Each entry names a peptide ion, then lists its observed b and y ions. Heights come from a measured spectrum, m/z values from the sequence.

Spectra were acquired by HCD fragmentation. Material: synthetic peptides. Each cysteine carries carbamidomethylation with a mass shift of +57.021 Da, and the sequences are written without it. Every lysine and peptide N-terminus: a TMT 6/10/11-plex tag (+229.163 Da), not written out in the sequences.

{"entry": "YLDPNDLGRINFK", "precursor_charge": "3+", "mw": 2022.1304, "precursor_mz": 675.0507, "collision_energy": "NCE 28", "mz": [393.234,506.318,523.344,538.843,621.345,653.377,693.883,701.904,750.471,759.417,815.959,947.467], "ab": [3,2,1,34,51,3,1,100,2,1,3,9], "label": ["b1","b2","y2","y7²⁺","b3","y9²⁺","b10²⁺","y10²⁺","y4","y11²⁺","y12²⁺","b6"]}

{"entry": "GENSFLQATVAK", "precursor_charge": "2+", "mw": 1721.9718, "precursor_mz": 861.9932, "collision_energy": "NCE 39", "mz": [287.192,376.276,416.234,447.313,530.277,546.381,617.309,647.429,718.466,764.378,846.525,877.462,959.609,1005.520,1076.557,1106.677,1177.605,1193.709,1276.673,1307.752,1347.711], "ab": [25,99,52,99,50,43,79,48,51,100,30,66,20,58,29,9,18,2,7,3,5], "label": ["b1","y1","b2","y2","b3","y3","b4","y4","y5","b5","y6","b6","y7","b7","b8","y8","b9","y9","b10","y10","b11"]}

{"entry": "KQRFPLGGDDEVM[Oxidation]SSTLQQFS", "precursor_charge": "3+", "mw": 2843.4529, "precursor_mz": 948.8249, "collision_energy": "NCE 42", "mz": [106.050,253.118,381.177,436.298,509.832,558.358,587.428,614.900,643.411,671.922,715.487,729.435,786.949,851.470,871.588,901.004,974.522,1018.038,1018.656,1061.554,1572.890], "ab": [6,13,2,6,4,2,7,5,4,3,3,41,100,92,3,32,5,2,1,2,1], "label": ["y1","y2","y3","b3²⁺","b4²⁺","b5²⁺","b1","b6²⁺","b7²⁺","b8²⁺","b2","b9²⁺","b10²⁺","b11²⁺","b3","b12²⁺","b13²⁺","b14²⁺","b4","b15²⁺","b10"]}

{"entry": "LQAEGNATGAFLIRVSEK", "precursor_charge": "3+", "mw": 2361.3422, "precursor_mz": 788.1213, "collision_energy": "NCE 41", "mz": [343.254,376.276,424.264,471.313,480.806,505.318,542.350,592.350,610.882,646.400,671.393,674.911,691.419,728.414,760.954,836.473,842.457,846.486,847.520,911.007,913.494,946.526,960.604,994.044,1010.555,1071.563,1142.600,1289.669,1348.815,1449.863], "ab": [100,63,3,77,6,21,32,52,5,5,40,10,39,16,8,5,27,19,8,11,16,21,6,10,19,10,19,8,8,6], "label": ["b1","y1","y5²⁺","b2","y6²⁺","y2","b3","y3","y8²⁺","y9²⁺","b4","y10²⁺","y4","b5","y12²⁺","b14²⁺","b6","y14²⁺","y5","y15²⁺","b7","y16²⁺","y6","b17²⁺","y17²⁺","b9","b10","b11","y10","y11"]}

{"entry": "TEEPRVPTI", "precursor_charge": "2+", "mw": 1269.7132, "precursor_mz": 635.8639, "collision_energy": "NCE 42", "mz": [132.102,233.150,330.202,331.218,421.732,429.271,460.260,471.266,519.793,589.303,682.425,686.356,811.467,842.457,940.510,941.525], "ab": [2,21,33,22,62,4,48,4,2,100,73,7,6,1,4,4], "label": ["y1","y2","y3","b1","b5²⁺","y4","b2","b6²⁺","b7²⁺","b3","y6","b4","y7","b5","y8","b6"]}

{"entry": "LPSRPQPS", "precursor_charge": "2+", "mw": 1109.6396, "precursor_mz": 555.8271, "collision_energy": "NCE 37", "mz": [203.103,342.224,343.254,390.750,428.214,454.779,503.306,527.339,584.315,671.347,683.440,768.400,780.493,908.552], "ab": [55,13,91,3,10,13,4,7,2,2,5,100,2,2], "label": ["y2","b4²⁺","b1","b5²⁺","y4","b6²⁺","b7²⁺","b3","y5","y6","b4","y7","b5","b6"]}